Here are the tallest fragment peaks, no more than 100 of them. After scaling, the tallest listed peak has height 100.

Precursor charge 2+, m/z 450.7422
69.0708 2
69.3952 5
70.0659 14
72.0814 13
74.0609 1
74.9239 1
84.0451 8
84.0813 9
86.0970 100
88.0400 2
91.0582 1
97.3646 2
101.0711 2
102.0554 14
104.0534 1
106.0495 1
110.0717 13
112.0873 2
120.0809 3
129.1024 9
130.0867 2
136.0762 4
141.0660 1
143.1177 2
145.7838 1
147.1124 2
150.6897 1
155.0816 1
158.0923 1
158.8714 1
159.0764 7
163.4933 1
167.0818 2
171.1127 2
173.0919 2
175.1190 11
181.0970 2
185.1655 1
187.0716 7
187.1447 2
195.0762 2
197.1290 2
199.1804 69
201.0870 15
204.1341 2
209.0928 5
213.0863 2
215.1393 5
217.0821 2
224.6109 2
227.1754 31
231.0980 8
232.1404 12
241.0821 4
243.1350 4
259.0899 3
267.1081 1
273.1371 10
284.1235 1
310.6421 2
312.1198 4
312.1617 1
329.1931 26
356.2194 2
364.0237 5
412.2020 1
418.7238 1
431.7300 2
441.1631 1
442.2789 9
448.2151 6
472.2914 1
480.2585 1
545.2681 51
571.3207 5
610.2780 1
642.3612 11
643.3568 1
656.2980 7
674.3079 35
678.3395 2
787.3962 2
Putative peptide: LIEPSEGR
ID confidence: 99%
Modifications: none
Chemical formula: C38H65N11O14
Calculated monoisotopic mass: 899.4712 Da
Cleavages seen: 6 of 7
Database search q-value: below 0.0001
From protein: Oligopeptide/dipeptide ABC transporter, ATPase subunit (Pden_0235, A1AYK5)
Protein positions: 65-72
Organism: Paracoccus denitrificans
Measured neutral mass: 899.470 Da
Residues whose order the peaks leave open: S5-E6
Ion assignments:
- 70.0659: imm. P
- 84.0451: imm. E-H2O
- 86.0970: imm. L/I
- 102.0554: imm. E
- 112.0873: imm. R-NH3
- 158.0923: y1-NH3
- 159.0764: int(EG-CO)
- 175.1190: y1
- 187.0716: int(EG)
- 199.1804: a2
- 215.1393: int(IE-CO)
- 217.0821: int(SE)
- 224.6109: y4²⁺
- 227.1754: b2
- 232.1404: y2
- 243.1350: int(IE)
- 273.1371: y5²⁺
- 356.2194: b3
- 448.2151: y4
- 545.2681: y5
- 656.2980: y6-H2O
- 674.3079: y6
- 787.3962: y7
Likely also present: EEAEIPGR (2+), giving b2 259.0899, y3 329.1931, y4 442.2789, y5 571.3207, y6 642.3612

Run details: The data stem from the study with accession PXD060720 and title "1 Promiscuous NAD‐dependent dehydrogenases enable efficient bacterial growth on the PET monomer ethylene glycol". The sample was obtained from Paracoccus denitrificans SD1. Recorded for this sample: material: cells. The proteins underwent trypsin digestion. For these measurements the instrument was Orbitrap Exploris 480 and fragmentation was done by HCD.